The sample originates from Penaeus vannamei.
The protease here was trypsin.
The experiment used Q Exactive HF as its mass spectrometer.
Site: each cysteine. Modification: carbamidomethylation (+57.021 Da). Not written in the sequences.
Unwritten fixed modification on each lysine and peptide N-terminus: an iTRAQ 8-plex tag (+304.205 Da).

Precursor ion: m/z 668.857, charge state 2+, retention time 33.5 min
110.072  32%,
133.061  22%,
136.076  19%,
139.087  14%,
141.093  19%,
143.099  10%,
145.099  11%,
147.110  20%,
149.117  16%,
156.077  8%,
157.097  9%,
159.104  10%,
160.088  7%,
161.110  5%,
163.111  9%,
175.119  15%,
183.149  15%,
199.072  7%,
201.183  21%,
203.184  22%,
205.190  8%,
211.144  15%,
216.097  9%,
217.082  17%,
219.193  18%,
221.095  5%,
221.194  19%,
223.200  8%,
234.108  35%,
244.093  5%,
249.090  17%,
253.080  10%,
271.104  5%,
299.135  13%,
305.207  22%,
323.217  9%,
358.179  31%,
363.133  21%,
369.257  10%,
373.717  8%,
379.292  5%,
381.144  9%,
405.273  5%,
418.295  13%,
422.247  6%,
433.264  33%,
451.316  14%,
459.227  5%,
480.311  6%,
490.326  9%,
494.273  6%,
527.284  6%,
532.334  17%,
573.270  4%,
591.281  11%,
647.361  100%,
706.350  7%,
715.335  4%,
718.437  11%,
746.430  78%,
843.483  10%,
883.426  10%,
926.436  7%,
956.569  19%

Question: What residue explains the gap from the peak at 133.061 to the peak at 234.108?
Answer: The match is threonine (T): gap 101.047, residue mass 101.048.

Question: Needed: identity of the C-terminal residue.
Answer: N, asparagine.

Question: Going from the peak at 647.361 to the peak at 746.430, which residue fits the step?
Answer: The separation is 99.069, consistent with valine (V) at residue mass 99.068.

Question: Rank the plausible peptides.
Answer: QVDVPIM[Oxidation]TN 99%

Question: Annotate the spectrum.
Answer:
m/z 133.061: y1
m/z 183.149: int PI-CO
m/z 211.144: int PI
m/z 216.097: y2-H2O
m/z 217.082: y2-NH3
m/z 221.095: int M[Oxidation]T-CO
m/z 234.108: y2
m/z 249.090: int M[Oxidation]T
m/z 358.179: int PIM[Oxidation]
m/z 363.133: y3-H2O
m/z 381.144: y3
m/z 405.273: a1
m/z 433.264: b1
m/z 459.227: int PIM[Oxidation]T
m/z 532.334: b2
m/z 573.270: y5-H2O
m/z 591.281: y5
m/z 647.361: b3
m/z 718.437: a4
m/z 746.430: b4
m/z 843.483: b5
m/z 956.569: b6

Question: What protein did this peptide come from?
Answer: Chymotrypsin BII (P36178), residues 185 to 193; number of other genes with the same peptide: 1.

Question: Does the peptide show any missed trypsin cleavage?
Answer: None were missed.

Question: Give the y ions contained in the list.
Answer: y1, y2, y3 and y5.

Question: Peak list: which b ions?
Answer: b1, b2, b3, b4, b5 and b6.